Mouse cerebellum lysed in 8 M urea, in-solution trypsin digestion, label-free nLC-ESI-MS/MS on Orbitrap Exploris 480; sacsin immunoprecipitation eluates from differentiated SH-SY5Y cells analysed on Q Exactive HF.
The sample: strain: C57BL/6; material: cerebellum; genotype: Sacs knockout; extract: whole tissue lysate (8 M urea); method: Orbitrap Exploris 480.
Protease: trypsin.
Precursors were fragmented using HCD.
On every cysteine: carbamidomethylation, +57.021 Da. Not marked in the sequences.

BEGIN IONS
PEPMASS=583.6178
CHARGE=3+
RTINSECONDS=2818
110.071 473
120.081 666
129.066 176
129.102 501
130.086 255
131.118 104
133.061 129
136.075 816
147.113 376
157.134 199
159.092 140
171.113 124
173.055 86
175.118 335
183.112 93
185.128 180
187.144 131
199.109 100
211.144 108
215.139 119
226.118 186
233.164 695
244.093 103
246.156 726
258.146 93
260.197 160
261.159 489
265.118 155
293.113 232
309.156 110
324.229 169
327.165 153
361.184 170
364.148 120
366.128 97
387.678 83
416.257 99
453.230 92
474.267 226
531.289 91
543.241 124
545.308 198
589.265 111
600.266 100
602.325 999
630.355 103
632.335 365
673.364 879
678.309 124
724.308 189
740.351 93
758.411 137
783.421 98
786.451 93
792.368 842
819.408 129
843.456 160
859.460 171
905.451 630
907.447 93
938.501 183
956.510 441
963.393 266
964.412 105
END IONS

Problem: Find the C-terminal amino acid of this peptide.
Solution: Arginine, R.

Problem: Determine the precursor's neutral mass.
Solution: Multiplying (m/z − 1.00728) by 3 gives a neutral mass of 1747.832 Da.

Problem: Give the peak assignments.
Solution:
ion	m/z
imm(Y)	136.075
y1	175.118
y2	246.156
a2	265.118
b2	293.113
PQT-H2O internal	309.156
PQT internal	327.165
y3	361.184
b3	364.148
y4	474.267
PQTTD internal	543.241
y5	545.308
b5	589.265
PQTTDG internal	600.266
y6	602.325
y7	673.364
y8	786.451
y9	843.456
b9	963.393

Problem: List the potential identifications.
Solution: YEAPQTTDGLAGALDAR
Certainty: 99%
Further peaks fit a co-eluting peptide: IAQSDYIPTQQDVLR, 3+, precursor 582.97. Ions: b2 185.128, y5 630.355, b6 678.309, y6 758.411, y7 859.460, y8 956.510